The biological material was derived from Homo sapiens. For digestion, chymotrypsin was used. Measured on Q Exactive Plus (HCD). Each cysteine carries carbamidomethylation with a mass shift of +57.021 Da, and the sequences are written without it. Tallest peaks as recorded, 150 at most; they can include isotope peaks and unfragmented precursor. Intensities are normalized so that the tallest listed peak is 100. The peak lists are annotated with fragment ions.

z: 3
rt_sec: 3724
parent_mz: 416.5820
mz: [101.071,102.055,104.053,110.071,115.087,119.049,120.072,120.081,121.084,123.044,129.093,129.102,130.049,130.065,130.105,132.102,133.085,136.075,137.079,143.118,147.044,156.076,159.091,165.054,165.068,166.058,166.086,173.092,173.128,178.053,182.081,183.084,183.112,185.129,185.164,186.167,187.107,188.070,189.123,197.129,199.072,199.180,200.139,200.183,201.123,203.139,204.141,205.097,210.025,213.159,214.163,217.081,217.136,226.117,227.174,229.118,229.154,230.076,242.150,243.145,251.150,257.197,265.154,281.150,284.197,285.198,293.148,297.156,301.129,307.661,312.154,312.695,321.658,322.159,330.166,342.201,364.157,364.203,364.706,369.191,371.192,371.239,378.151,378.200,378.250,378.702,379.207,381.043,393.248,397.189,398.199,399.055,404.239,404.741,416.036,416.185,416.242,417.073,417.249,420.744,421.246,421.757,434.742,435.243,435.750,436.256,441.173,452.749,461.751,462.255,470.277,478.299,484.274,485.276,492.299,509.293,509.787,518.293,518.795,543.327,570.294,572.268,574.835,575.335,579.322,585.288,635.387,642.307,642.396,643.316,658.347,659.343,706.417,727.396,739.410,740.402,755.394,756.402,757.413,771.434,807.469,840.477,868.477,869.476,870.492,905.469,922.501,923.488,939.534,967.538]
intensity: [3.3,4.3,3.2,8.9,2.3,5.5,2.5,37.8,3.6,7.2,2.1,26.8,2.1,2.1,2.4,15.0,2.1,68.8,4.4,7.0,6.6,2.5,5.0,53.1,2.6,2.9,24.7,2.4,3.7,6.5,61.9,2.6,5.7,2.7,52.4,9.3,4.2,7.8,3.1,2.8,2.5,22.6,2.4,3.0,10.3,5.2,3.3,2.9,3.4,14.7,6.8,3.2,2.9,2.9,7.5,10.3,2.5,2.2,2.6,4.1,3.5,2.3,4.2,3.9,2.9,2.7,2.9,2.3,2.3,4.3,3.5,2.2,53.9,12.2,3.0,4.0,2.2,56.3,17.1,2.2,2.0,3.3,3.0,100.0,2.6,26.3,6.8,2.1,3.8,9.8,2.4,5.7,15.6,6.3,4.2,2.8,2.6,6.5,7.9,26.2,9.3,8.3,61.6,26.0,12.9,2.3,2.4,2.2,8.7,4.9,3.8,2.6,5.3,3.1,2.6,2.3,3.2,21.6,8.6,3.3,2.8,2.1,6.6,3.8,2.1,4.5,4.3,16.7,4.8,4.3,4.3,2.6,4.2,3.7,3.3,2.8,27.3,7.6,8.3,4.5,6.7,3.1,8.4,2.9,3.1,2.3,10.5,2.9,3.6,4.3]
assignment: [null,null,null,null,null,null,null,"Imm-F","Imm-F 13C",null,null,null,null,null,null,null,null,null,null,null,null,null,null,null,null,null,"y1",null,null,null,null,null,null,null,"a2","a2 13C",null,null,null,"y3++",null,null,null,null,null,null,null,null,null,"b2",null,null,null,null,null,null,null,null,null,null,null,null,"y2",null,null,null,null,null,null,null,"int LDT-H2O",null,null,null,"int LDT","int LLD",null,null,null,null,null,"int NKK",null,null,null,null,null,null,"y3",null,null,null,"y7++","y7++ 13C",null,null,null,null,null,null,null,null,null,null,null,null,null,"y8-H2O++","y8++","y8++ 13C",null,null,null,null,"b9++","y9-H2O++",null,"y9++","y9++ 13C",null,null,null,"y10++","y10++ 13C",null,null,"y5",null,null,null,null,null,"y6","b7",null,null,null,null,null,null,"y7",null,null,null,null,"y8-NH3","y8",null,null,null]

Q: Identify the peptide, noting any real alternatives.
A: VLLDTANKKVF
Estimated confidence: 99%
Next best: none in contention
Likely also present: YRGAHGIIVVY, charge 3, m/z 416.57; its peaks: y1 182.081, y2 281.150, b5 585.288, b6 642.307, b7 755.394, b8 868.477, b9 967.538